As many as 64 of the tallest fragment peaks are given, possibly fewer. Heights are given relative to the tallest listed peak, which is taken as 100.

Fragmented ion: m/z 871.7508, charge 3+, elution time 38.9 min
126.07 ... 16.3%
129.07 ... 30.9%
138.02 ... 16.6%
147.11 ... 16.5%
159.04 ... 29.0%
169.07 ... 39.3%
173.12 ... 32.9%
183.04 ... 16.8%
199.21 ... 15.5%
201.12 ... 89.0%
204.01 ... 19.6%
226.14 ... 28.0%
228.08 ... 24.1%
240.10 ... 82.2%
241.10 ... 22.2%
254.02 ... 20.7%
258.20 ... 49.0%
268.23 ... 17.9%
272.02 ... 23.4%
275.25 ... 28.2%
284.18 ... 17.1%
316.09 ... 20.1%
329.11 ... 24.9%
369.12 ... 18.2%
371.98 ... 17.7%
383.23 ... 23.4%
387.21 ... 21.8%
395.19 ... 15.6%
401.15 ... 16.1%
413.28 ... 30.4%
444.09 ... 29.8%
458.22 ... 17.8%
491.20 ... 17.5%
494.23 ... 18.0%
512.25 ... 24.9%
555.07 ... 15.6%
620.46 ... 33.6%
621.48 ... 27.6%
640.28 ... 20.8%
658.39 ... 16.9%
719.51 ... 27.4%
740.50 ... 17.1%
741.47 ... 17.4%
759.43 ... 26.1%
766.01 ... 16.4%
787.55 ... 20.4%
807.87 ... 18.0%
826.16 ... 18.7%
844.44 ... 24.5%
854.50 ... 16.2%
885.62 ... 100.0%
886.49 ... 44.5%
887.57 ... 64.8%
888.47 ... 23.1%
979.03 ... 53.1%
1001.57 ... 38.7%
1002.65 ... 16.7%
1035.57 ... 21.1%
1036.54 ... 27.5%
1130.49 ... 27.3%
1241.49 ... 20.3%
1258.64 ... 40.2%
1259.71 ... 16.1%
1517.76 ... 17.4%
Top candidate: EAAEQEWPVSEVQENPAVESEKK - 0.99
Mass error: +2.4 ppm | Explained intensity: 49% | Organism: Sus scrofa | Observed mass: 2612.231 Da | Residues the ladder does not order: E1-A2, Q5-E6, P8-V9, S10-V12, P16-A17, S20-E21
Assignments: 129.07 (y1-18), 147.11 (y1), 159.04 (immonium W), 173.12 (a2), 183.04 (b2-18), 201.12 (b2), 258.20 (y2-17), 272.02 (b3), 275.25 (y2), 383.23 (b4-18), 401.15 (b4), 491.20 (y4), 512.25 (b5-17), 620.46 (y5), 640.28 (b6-18), 658.39 (b6), 719.51 (y6), 787.55 (y14^2), 844.44 (b7), 885.62 (y16^2), 887.57 (y8), 888.47 (y8+i), 1001.57 (y9), 1002.65 (y9+i), 1130.49 (y10), 1258.64 (y11), 1259.71 (y11+i)

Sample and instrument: Species of origin: Sus scrofa domesticus. Recorded for this sample: strain: Yorkshire; material: seminal plasma extracellular vesicles; extract: ultracentrifugation-isolated vesicles, urea lysis, FASP trypsin digest. Digestion protease: trypsin. The peptide ions were fragmented by HCD; the mass spectrometer was Orbitrap Fusion. The fragment scans are low resolution (about ±0.5 m/z).